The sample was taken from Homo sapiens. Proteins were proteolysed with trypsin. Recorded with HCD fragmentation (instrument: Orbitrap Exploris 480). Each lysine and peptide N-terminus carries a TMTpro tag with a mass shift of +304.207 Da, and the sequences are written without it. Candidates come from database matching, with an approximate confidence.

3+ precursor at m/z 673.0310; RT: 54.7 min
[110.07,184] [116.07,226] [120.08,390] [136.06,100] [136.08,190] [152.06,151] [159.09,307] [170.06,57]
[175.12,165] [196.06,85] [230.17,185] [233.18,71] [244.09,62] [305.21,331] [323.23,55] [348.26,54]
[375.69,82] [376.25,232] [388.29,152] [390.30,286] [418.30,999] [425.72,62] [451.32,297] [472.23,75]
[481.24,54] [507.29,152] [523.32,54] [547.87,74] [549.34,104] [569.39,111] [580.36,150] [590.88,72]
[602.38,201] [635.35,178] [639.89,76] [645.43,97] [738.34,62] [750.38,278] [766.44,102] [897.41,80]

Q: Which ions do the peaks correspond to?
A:
159.09	immonium W
305.21	whole tag
348.26	a1
376.25	b1
451.32	y1
507.29	b2
580.36	y2
635.35	b3
750.38	b4
766.44	y3
897.41	b5

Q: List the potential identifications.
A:
- AMQDM[Oxidation]QLLWEK: very strong

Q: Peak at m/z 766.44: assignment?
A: Assignment for m/z 766.44: y3, i.e. the last 3 residues (WEK), charge 1+.

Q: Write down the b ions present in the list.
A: b1, b2, b3, b4 and b5.

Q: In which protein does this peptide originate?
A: SURP and G-patch domain-containing protein 1 (SUGP1, Q8IWZ8), residues 464 to 474.

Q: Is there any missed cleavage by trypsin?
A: There are none.